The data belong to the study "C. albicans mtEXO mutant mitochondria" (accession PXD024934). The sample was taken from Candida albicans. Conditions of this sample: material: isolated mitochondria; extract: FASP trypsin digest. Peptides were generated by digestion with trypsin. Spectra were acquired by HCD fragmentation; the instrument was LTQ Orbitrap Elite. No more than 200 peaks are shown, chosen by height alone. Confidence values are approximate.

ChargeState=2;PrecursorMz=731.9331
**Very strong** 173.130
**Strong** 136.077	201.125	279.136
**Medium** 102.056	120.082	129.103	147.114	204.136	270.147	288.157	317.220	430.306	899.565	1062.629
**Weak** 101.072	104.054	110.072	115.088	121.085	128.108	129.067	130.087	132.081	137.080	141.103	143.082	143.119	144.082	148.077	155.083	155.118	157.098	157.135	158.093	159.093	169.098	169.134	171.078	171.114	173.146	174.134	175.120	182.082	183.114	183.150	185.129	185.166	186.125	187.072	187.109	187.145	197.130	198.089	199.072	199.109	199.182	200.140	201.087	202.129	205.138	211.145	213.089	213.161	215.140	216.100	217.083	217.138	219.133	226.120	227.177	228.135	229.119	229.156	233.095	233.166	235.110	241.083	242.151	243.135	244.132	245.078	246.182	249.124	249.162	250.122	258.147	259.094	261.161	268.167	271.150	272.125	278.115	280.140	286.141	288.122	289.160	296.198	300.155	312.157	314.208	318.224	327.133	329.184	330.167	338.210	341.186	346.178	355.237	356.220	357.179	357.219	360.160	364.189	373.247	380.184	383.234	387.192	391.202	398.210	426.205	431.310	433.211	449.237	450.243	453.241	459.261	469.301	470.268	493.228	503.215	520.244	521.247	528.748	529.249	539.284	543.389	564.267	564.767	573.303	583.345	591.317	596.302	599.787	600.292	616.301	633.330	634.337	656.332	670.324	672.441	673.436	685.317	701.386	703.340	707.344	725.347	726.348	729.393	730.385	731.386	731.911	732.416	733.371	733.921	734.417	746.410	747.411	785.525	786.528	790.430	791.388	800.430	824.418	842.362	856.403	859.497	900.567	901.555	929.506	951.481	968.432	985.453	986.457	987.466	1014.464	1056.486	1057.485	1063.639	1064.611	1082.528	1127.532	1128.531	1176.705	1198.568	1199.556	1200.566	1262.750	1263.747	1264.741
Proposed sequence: SLSLYNLEILLGK (prob. 0.99)
PTMs: none
Theoretical neutral mass: 1461.8443 Da
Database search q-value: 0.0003
Protein: V-type proton ATPase subunit H (VMA13, A0A1D8PSX0)
Position in protein: 135-147
Organism: Candida albicans
Observed mass: 1461.852 Da
Residues the ladder does not order: S1-L2
Annotated peaks: 173.13 -> a2 | 201.13 -> b2 | 136.08 -> imm Y | 270.15 -> b3-H2O | 204.14 -> y2 | 288.16 -> b3 | 129.10 -> y1-H2O | 1062.63 -> y9 | 430.31 -> y4 | 317.22 -> y3 | 102.06 -> imm E | 147.11 -> y1 | 899.57 -> y8 | 243.14 -> int. LE | 215.14 -> int. LE-CO | 228.14 -> int. NL | 543.39 -> y5 | 174.13 -> a2 13C | 130.09 -> y1-NH3 | 1063.64 -> y9 13C | 1262.75 -> y11 | 357.18 -> int. NLE | 672.44 -> y6 | 900.57 -> y8 13C | 346.18 -> int. SLY-H2O | 278.12 -> int. YN | 520.24 -> int. YNLE | 383.23 -> b4-H2O | 470.27 -> int. NLEI | 356.22 -> int. LEI | 785.53 -> y7 | 1263.75 -> y11 13C | 202.13 -> b2 13C | 171.11 -> int. LG | 391.20 -> int. LYN | 183.11 -> b2-H2O | 296.20 -> int. LSL-H2O | 186.13 -> y2-H2O | 200.14 -> int. NL-CO | 271.15 -> b3-H2O 13C | 187.11 -> y2-NH3 | 199.18 -> int. IL-CO | 143.12 -> int. LG-CO | 227.18 -> int. IL | 289.16 -> b3 13C | 786.53 -> y7 13C | 1264.74 -> y11 13C2 | 521.25 -> int. YNLE 13C | 318.22 -> y3 13C | 364.19 -> int. SLY | 431.31 -> y4 13C | 205.14 -> y2 13C | 137.08 -> imm Y 13C | 314.21 -> int. LSL | 250.12 -> int. YN-CO | 338.21 -> int. LEI-H2O